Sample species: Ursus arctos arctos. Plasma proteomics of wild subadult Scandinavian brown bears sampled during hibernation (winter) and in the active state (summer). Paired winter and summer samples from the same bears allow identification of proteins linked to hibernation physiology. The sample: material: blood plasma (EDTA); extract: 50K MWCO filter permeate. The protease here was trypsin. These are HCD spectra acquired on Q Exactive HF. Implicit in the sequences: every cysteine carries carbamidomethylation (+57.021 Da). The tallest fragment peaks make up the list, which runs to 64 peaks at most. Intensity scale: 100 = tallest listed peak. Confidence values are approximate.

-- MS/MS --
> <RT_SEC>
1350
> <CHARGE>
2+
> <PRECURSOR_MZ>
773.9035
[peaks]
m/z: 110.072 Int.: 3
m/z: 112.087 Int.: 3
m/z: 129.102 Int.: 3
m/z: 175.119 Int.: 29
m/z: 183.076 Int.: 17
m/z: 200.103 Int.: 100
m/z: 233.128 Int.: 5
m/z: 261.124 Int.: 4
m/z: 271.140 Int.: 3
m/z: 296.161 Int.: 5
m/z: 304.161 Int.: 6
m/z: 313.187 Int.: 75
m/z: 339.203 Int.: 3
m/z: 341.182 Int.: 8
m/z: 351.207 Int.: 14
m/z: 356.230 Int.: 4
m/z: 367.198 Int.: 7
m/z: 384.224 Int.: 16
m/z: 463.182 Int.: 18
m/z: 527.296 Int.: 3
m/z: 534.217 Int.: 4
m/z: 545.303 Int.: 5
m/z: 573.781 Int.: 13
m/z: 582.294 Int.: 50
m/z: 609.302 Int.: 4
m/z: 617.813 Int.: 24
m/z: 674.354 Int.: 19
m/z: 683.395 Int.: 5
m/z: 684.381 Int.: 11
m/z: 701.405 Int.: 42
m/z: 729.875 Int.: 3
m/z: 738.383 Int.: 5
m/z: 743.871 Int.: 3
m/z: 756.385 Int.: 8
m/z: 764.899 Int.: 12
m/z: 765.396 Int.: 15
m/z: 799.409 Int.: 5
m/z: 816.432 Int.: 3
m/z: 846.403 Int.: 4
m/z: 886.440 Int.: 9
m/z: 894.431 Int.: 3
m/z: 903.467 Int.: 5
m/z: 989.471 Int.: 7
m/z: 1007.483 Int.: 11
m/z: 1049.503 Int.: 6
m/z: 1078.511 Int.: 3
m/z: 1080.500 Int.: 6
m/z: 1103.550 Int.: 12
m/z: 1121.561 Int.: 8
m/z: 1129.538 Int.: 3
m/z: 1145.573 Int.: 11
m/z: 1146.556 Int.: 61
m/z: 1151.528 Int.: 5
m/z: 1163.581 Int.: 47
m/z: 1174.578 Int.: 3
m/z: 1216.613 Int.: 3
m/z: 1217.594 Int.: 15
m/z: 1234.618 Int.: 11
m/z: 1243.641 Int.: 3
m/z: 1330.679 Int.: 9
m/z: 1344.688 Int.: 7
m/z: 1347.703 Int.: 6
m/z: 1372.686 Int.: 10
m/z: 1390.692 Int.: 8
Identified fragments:
112.087	R-NH3 immonium
175.119	y1
183.076	b2-NH3
200.103	b2
233.128	PY-CO internal
261.124	PY internal
296.161	b3-NH3
304.161	y2
313.187	b3
356.230	a4
367.198	b4-NH3
384.224	b4
463.182	PYSD internal
527.296	QLRE internal
573.781	y9-NH3++
582.294	y9++
609.302	y10-NH3++
617.813	y10++
674.354	y11++
683.395	y5-H2O
684.381	y5-NH3
701.405	y5
729.875	y12-NH3++
738.383	y12++
764.899	prec-H2O++
765.396	prec-NH3++
799.409	y6-NH3
816.432	y6
846.403	b8
886.440	y7-NH3
903.467	y7
1049.503	y8-NH3
1145.573	y9-H2O
1146.556	y9-NH3
1163.581	y9
1216.613	y10-H2O
1217.594	y10-NH3
1234.618	y10
1243.641	b11
1330.679	y11-NH3
1344.688	a12
1347.703	y11
1372.686	b12
First choice: AQLAPYSDQLRER
Certainty: 99%
Error: +1.6 ppm; Share of listed intensity explained: 85%; Bonds covered: 9 of 12; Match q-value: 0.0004; Measured neutral mass: 1545.792 Da; Residues the ladder does not order: P5-Y6, Q9-R11